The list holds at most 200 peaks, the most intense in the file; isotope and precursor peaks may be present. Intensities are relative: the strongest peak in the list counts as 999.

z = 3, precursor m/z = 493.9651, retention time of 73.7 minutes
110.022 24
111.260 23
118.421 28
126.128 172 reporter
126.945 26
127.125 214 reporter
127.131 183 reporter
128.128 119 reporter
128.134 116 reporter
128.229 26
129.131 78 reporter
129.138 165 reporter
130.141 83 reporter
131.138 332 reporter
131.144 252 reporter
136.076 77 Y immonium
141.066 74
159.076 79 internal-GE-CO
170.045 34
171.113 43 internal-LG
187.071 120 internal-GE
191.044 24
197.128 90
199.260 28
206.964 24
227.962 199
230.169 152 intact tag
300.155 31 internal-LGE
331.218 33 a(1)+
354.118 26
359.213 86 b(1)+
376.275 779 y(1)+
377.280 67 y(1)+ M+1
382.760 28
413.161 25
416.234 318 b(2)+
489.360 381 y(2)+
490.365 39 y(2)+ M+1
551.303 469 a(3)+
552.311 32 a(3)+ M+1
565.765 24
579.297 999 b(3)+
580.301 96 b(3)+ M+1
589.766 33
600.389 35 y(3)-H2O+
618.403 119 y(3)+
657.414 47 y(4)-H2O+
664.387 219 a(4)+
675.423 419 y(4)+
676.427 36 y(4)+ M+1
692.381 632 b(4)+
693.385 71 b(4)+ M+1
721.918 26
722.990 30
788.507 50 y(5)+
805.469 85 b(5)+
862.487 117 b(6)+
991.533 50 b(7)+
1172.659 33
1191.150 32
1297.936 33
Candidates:
#1 [TMT6plex]-EGYLLGEIK[TMT6plex] [99%]
Molecular formula: C63[13C]8H116N12[15N]2O19 | Calculated mass: 1478.8750 Da | Error: -1.0 ppm | Explained intensity: 89% | Backbone bonds with an ion: 8 of 8 | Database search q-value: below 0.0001

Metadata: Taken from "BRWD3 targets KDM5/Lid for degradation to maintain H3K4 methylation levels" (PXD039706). Organism of origin: Drosophila melanogaster. Conditions of this sample: material: embryos; time: 18-24 h after egg laying; extract: anti-HA immunoprecipitation; mixed conditions: BRWD3-HA IP and Oregon-R control IP, 3 replicates each. The peptides come from proteins digested with trypsin. Fragment spectra were generated by HCD and measured on Orbitrap Fusion.